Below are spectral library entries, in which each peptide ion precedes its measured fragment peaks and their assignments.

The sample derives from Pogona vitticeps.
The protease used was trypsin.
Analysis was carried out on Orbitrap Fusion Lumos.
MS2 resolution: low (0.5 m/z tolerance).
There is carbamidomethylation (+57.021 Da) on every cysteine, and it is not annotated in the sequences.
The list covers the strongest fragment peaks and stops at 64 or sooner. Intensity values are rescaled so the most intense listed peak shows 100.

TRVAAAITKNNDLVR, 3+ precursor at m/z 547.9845
175.3 = 8.5 y1+
230.4 = 10.5 a2+
272.1 = 3.8
286.0 = 4.5
359.5 = 5.2
387.5 = 13.6
392.0 = 14.4
393.1 = 5.2
421.5 = 4.4
429.9 = 22.9 y7++
430.5 = 6.6
448.4 = 7.2
456.9 = 6.5 b9++
471.6 = 6.7
480.7 = 24.9 y8++
499.4 = 10.7 b5+
502.5 = 9.4 y4+
504.8 = 4.3
505.6 = 9.0
512.4 = 12.3
513.4 = 5.2
514.3 = 7.5
528.4 = 5.5
533.6 = 9.3
536.7 = 12.5 y9++
542.7 = 100.0
545.5 = 5.1
570.5 = 60.4 b6+
602.4 = 9.3
611.4 = 7.2
616.5 = 25.6 y5+
620.1 = 5.0
628.4 = 8.7 b12++
629.2 = 10.1
643.6 = 4.2 y12++
645.4 = 7.3
655.5 = 23.1
656.7 = 8.8
657.6 = 5.2
670.5 = 4.8
676.2 = 4.1
683.5 = 62.4 b7+
689.4 = 12.1
691.6 = 5.7
693.2 = 9.0 y13++
700.5 = 6.3
713.6 = 14.6
718.6 = 4.0
724.4 = 7.9
730.5 = 94.7 y6+
734.6 = 4.0 b14++
740.6 = 13.5
756.5 = 8.7
766.5 = 10.6
784.5 = 41.4 b8+
801.6 = 5.6
813.5 = 7.2
823.4 = 6.5
841.5 = 6.1
858.5 = 34.9 y7+
912.6 = 8.6 b9+
942.5 = 8.7
959.6 = 38.0 y8+
986.5 = 6.1
Confidence: 0.99

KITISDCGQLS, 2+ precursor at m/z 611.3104
157.1 = 4.3
197.2 = 4.2
219.2 = 15.5 y2+
242.1 = 6.1 b2+
294.3 = 4.4
329.2 = 4.2 y3-H2O+
343.2 = 5.2 b3+
346.1 = 7.0
364.3 = 5.6
392.9 = 8.5
428.4 = 6.3 a4+
437.1 = 7.4
438.3 = 7.6 b4-H2O+
446.9 = 8.9
456.4 = 15.1 b4+
470.5 = 5.6
502.5 = 7.2
525.5 = 4.4 b5-H2O+
543.4 = 5.8 b5+
548.3 = 12.2
559.0 = 5.9
577.3 = 4.5
594.3 = 4.5
600.3 = 5.3
603.5 = 9.7
607.3 = 7.9
622.3 = 4.7
633.3 = 5.9
640.2 = 5.6
644.4 = 4.3
648.9 = 5.7
658.5 = 17.2 b6+
661.3 = 9.3 y6-H2O+
684.5 = 5.6
695.8 = 6.6
700.5 = 4.3
723.4 = 6.9
726.5 = 7.2
733.1 = 36.6
741.5 = 7.6
744.3 = 5.5
748.4 = 4.3 y7-H2O+
756.6 = 4.5
762.4 = 11.3
776.2 = 8.3
782.1 = 20.2
789.4 = 5.5
812.2 = 4.6
818.4 = 13.0 b7+
822.3 = 5.4
847.5 = 4.9 a8+
851.4 = 6.5
854.5 = 12.5
857.5 = 4.5 b8-H2O+
861.6 = 5.2
875.4 = 18.3 b8+
879.6 = 18.8 y8+
890.5 = 5.9
892.5 = 12.6
975.5 = 9.3 a9+
982.7 = 8.7
985.5 = 17.2 b9-H2O+
1003.5 = 100.0 b9+
1043.6 = 5.1
Confidence: 0.99

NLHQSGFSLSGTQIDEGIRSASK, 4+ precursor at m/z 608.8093
428.4 = 6.4
437.1 = 8.0
470.6 = 7.8
478.8 = 7.5
482.5 = 6.4
494.1 = 5.9
538.9 = 17.5
540.0 = 7.2
548.7 = 6.4
560.9 = 6.2
569.7 = 10.4
580.2 = 6.5 b5+
594.3 = 14.4
595.6 = 7.6
600.4 = 8.2
602.8 = 20.8 y11++
603.7 = 8.3
606.4 = 5.8
620.6 = 7.3
626.7 = 9.6
637.6 = 15.8
644.7 = 11.3
653.3 = 22.4 y12++
657.4 = 7.2
659.3 = 9.3
664.2 = 6.4
669.6 = 5.8
672.7 = 15.7 y13-H2O++
682.2 = 74.5
698.7 = 6.6
701.6 = 9.1 y7-NH3+
707.3 = 12.8
715.7 = 19.4
716.9 = 29.1
718.7 = 17.0 y7+
724.9 = 100.0 y14++
725.9 = 50.9
729.8 = 7.5
738.6 = 8.2
742.7 = 6.1
756.6 = 10.9
767.5 = 8.6 b7-NH3+
781.5 = 19.0 y15++
782.4 = 8.2
784.6 = 24.9 b7+
803.5 = 9.5
816.6 = 10.2
820.7 = 8.0
824.9 = 9.2 y16++
825.7 = 15.3
829.7 = 6.1 y8-H2O+
836.6 = 7.8
843.6 = 9.0 a8+
847.6 = 22.9 y8+
853.5 = 46.0 b8-H2O+
871.5 = 37.5 b8+
944.6 = 6.9 y9-H2O+
962.6 = 43.6 y9+
966.5 = 9.1 b9-H2O+
984.6 = 6.9 b9+
1057.6 = 6.5 y10-H2O+
1075.7 = 27.7 y10+
1203.7 = 7.2 y11+
1215.6 = 6.4
Confidence: 0.99

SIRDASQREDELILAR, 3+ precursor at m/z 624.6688
159.3 = 15.1
173.2 = 15.5 a2+
175.2 = 17.2 y1+
283.4 = 35.2
439.9 = 30.5
472.4 = 33.2 y4+ or b4+
550.7 = 13.4
553.4 = 14.0
570.7 = 13.3
579.8 = 61.2 b10++
580.5 = 32.6
585.6 = 26.0 y5+
587.5 = 15.3
590.4 = 13.7
597.5 = 14.2
602.1 = 13.6
605.0 = 12.6
606.3 = 34.5
607.4 = 18.9
610.7 = 21.1
615.1 = 33.8
618.9 = 32.4 p-H2O+++
619.6 = 40.1
630.4 = 16.7 b6+
633.9 = 23.1
644.6 = 31.4 b11++
648.4 = 12.7
654.6 = 14.0
664.2 = 18.3
666.1 = 13.7
669.1 = 13.5
673.4 = 60.8
677.7 = 17.8
681.5 = 13.8
687.1 = 14.7
698.2 = 24.8
701.2 = 100.0 y12++ or b12++
704.5 = 24.2
706.6 = 20.1
714.5 = 41.5 y6+
729.4 = 17.4
733.7 = 37.1
743.3 = 17.0
748.7 = 21.7 b13-H2O++
757.6 = 67.1 b13++
758.4 = 41.5
760.6 = 21.7
768.6 = 17.0
778.3 = 14.7
793.8 = 14.9
799.7 = 17.2
806.5 = 14.7
814.1 = 52.8 b14++
821.6 = 16.0
828.1 = 54.0
829.6 = 22.2 y7+
835.7 = 17.3
849.7 = 61.1 b15++
858.6 = 18.3
879.2 = 13.6
897.3 = 27.9
906.5 = 17.9
958.5 = 21.7 y8+
1027.4 = 12.8
Confidence: 0.99

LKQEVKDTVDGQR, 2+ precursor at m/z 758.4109
360.2 = 40.1 y3+
370.3 = 20.3 b3+
566.3 = 32.6
598.4 = 25.8 b5+
619.1 = 17.4
629.2 = 79.4
638.0 = 78.0 y11++
657.5 = 17.1
671.3 = 30.7
675.4 = 43.1 y6+
684.2 = 19.8
699.0 = 20.3
702.1 = 52.1 y12++
707.0 = 24.3
709.3 = 38.8
714.5 = 22.2
725.4 = 40.0
729.5 = 34.1
733.5 = 37.6
739.3 = 30.9
743.2 = 25.5
746.4 = 29.6
749.7 = 100.0 p-H2O++
752.6 = 55.2
776.1 = 18.1
779.8 = 19.6
783.7 = 19.0
790.4 = 63.6 y7+
792.7 = 19.5
798.0 = 19.4
803.2 = 20.9
808.1 = 18.3
813.5 = 29.0 a7+
823.5 = 20.7 b7-H2O+
832.3 = 19.6
840.3 = 20.9
844.5 = 21.5
853.0 = 20.2
856.3 = 19.0
863.7 = 23.5
866.0 = 24.7
872.7 = 24.8
883.8 = 30.9
898.3 = 18.3
900.3 = 21.8
904.1 = 24.0
910.4 = 20.2
912.8 = 17.5
915.8 = 29.5
918.5 = 78.5 y8+
921.2 = 22.8
933.3 = 17.9
939.9 = 27.0
956.7 = 20.8
973.0 = 21.8
997.6 = 18.5
1017.6 = 66.5 y9+
1041.6 = 18.2 b9+
1131.5 = 19.8
1141.7 = 22.0
1146.6 = 76.7 y10+
1156.7 = 35.2 b10+
1257.7 = 20.0 y11-NH3+
1274.6 = 41.6 y11+
Confidence: 0.99

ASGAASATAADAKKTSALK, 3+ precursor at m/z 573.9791
159.2 = 10.4 b2+
198.1 = 14.8 b3-H2O+
216.1 = 13.0 b3+
242.2 = 4.2 y2-H2O+
259.2 = 9.7
260.2 = 4.0
269.2 = 6.0 b4-H2O+
287.2 = 13.5 b4+
313.2 = 5.0 y3-H2O+
330.2 = 4.3 a5+
340.3 = 4.1
358.3 = 5.7 b5+
418.3 = 4.9 y4+
424.1 = 7.6
445.3 = 3.9 b6+
473.2 = 5.1
502.9 = 4.2
515.7 = 7.8
520.1 = 4.5
530.4 = 4.6
535.5 = 5.4
538.4 = 6.1
542.5 = 6.1
543.6 = 8.0
547.5 = 8.5
550.5 = 4.3
552.5 = 11.6 y11++
554.2 = 8.0
556.3 = 11.4
557.4 = 4.8
560.5 = 5.0
564.6 = 7.2
565.6 = 4.1
568.3 = 17.6 p-H2O+++
594.7 = 5.0
599.1 = 4.9
603.1 = 30.4 y12++
629.5 = 8.7 y13-H2O++ or y6-H2O+
638.3 = 18.1 y13++
639.0 = 21.4
647.4 = 10.1 y6+
653.6 = 5.4
673.1 = 11.8 y14-H2O++
682.1 = 99.3 y14++
699.6 = 4.7
708.7 = 15.2 y15-H2O++
717.7 = 100.0 y15++
744.6 = 5.4
753.1 = 36.1 y16++
772.7 = 12.8
775.5 = 5.9 y7+
781.7 = 100.0 y17++
808.2 = 7.1
815.7 = 5.0
816.5 = 5.9
825.2 = 25.8 y18++
830.1 = 6.4
846.6 = 10.3 y8+
886.5 = 4.6
961.6 = 13.0 y9+
1032.6 = 17.3 y10+
1103.6 = 16.7 y11+
1204.7 = 11.5 y12+
1275.8 = 4.7 y13+
Confidence: 0.99